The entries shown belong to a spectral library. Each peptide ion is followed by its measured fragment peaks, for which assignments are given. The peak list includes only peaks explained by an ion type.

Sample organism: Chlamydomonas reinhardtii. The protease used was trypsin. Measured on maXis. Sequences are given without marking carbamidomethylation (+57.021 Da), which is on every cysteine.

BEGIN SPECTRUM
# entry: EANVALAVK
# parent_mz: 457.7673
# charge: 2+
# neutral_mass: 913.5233
m/z 147.115: 196 <y1>
m/z 173.094: 300 <a2>
m/z 183.075: 334 <b2-H2O>
m/z 201.087: 210 <b2>
m/z 228.171: 191 <y2-H2O>
m/z 246.179: 315 <y2>
m/z 256.166: 362 <ALA internal>
m/z 297.121: 407 <b3-H2O>
m/z 317.219: 444 <y3>
m/z 430.304: 314 <y4>
m/z 467.218: 96 <b5-H2O>
m/z 501.339: 1000 <y5>
m/z 600.402: 208 <y6>
m/z 714.448: 196 <y7>
END SPECTRUM
Assignment confidence: almost certain

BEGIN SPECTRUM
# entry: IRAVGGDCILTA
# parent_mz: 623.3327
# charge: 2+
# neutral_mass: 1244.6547
m/z 191.103: 228 <y2>
m/z 270.190: 172 <b2>
m/z 651.352: 190 <b7-H2O>
m/z 669.366: 1000 <b7>
m/z 692.327: 189 <y6>
m/z 829.397: 492 <b8>
m/z 942.476: 390 <b9>
m/z 1055.565: 325 <b10>
END SPECTRUM
Assignment confidence: almost certain